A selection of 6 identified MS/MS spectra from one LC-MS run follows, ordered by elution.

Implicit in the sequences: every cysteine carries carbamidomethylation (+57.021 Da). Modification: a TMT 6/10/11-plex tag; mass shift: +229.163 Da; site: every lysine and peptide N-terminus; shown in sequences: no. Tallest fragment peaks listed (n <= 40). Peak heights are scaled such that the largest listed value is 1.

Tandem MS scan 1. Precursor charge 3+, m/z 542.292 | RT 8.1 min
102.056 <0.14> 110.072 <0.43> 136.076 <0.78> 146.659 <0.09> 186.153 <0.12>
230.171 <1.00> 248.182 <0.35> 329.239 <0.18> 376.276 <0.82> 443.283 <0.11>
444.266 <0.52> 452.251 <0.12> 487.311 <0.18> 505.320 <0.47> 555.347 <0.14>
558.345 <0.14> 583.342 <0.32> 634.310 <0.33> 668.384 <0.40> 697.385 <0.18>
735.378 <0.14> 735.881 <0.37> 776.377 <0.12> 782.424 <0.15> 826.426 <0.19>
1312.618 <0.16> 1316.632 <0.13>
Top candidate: VDRNENYEK, 99%
Fragment matches: 102.056 = imm. E; 136.076 = imm. Y; 230.171 = cleaved tag; 329.239 = b1; 376.276 = y1; 444.266 = b2; 487.311 = y2-18; 505.320 = y2; 583.342 = b3-17; 668.384 = y3; 697.385 = b4-17; 782.424 = y4; 826.426 = b5-17

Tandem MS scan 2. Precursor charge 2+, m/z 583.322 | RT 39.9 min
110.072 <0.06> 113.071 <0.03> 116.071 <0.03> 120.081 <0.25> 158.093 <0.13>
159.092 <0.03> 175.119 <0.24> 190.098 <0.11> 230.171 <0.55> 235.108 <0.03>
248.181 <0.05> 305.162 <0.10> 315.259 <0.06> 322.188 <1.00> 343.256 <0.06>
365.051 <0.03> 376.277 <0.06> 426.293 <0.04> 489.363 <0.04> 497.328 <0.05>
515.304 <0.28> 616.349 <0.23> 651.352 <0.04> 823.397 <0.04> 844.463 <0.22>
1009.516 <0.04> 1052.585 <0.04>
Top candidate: IGDTIDFR, 99%
Fragment matches: 120.081 = imm. F; 158.093 = y1-17; 175.119 = y1; 230.171 = cleaved tag; 305.162 = y2-17; 315.259 = a1; 322.188 = y2; 343.256 = b1; 515.304 = b3; 616.349 = b4; 651.352 = y5; 823.397 = y7; 844.463 = b6

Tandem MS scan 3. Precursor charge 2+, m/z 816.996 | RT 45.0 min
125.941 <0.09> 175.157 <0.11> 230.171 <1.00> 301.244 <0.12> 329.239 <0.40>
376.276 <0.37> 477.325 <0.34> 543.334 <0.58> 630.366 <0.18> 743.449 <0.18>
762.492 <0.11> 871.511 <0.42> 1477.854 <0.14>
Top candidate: VVDSLQLTATK, 99%
Fragment matches: 230.171 = cleaved tag; 301.244 = a1; 329.239 = b1; 376.276 = y1; 477.325 = y2; 543.334 = b3; 630.366 = b4; 743.449 = b5; 762.492 = y5; 871.511 = b6

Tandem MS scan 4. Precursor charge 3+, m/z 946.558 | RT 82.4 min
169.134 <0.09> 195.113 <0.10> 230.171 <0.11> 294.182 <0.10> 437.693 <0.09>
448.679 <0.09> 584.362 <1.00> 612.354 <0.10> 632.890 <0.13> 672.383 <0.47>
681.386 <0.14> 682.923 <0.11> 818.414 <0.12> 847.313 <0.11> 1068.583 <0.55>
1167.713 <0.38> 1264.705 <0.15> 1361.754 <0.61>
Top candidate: AKPSPIDPVIPPVPLGEPPVGFR, 90%
Fragment matches: 195.113 = internal PP; 230.171 = cleaved tag; 294.182 = internal PPV; 584.362 = b7(2+); 632.890 = b8(2+); 672.383 = y6; 681.386 = y13(2+); 1068.583 = y10; 1167.713 = b7; 1264.705 = y12; 1361.754 = y13

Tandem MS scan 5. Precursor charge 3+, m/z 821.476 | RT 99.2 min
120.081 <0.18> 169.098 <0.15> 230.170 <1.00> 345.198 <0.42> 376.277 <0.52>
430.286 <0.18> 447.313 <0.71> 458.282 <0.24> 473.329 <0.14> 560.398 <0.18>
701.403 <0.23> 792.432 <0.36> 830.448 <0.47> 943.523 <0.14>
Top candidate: DLPNEFKPFENILAK, 90%
Fragment matches: 120.081 = imm. F; 230.170 = cleaved tag; 345.198 = b1; 376.277 = y1; 430.286 = a2; 447.313 = y2; 458.282 = b2; 560.398 = y3

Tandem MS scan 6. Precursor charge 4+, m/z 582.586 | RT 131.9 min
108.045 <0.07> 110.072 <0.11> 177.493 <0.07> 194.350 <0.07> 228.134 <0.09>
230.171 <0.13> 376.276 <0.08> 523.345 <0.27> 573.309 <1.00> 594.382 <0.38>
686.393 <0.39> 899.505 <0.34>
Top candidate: IDDLVGGLAALSELHAFK, 90%
Fragment matches: 110.072 = imm. H; 228.134 = internal GGL; 230.171 = cleaved tag; 376.276 = y1; 523.345 = y2; 573.309 = b3; 594.382 = y3; 686.393 = b4; 899.505 = b7

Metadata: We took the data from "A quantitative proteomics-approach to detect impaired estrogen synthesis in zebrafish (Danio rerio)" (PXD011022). Taxon: Danio rerio. Tissue homogenized in urea/thiourea/CHAPS/TEAB; TCEP reduction, iodoacetamide alkylation, overnight trypsin digestion; TMT-6plex labelling and pooling; nanoLC gradient 5–95% acetonitrile, data-dependent acquisition on Q Exactive. Sample conditions: material: liver; time: 21 days exposure. Digestion was done with trypsin. Acquisition was done on Q Exactive.